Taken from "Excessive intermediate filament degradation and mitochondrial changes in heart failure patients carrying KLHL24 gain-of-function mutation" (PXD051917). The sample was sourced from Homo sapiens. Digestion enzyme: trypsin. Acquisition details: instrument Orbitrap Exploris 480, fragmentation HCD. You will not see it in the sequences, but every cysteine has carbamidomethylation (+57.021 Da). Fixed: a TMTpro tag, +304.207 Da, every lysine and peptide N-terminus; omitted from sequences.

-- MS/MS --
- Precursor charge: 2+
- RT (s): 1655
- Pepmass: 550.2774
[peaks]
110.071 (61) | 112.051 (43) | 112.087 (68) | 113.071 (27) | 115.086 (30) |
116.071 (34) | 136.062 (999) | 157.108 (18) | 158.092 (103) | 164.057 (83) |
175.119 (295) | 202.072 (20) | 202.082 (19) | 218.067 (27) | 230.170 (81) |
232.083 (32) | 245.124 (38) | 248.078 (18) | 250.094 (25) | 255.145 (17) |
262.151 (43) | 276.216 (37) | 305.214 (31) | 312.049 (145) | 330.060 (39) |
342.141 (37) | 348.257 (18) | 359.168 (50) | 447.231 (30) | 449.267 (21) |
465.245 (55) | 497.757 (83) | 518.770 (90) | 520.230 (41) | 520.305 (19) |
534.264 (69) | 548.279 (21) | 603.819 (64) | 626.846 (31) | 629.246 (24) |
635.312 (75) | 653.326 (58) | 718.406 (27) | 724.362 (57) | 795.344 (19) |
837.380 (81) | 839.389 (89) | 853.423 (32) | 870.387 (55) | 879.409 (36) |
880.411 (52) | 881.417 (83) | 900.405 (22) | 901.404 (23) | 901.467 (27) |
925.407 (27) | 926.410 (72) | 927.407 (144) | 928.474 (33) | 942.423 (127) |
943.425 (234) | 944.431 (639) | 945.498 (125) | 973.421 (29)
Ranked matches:
  CSTANSR, probability 0.99
Mods: only the fixed ones | Formula: C36[13C]7H75N13[15N]2O16S | Calculated mass: 1098.5412 Da | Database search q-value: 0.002 | Source protein: Ubiquitin carboxyl-terminal hydrolase 24 (USP24, Q9UPU5) | Location: 1628-1634 | Protein's organism: Homo sapiens | Observed mass: 1098.540 Da | Order not fixed by the main ion series: none
Marked peaks: 175.119 [y1], 158.092 [y1-NH3], 635.312 [y6], 534.264 [b2-H2O], 112.087 [imm(R-NH3)], 653.326 [b3], 724.362 [b4], 465.245 [b1], 359.168 [y3-NH3], 262.151 [y2], 245.124 [y2-NH3], 305.214 [whole tag], 447.231 [y4], 548.279 [y5], 157.108 [y1-H2O]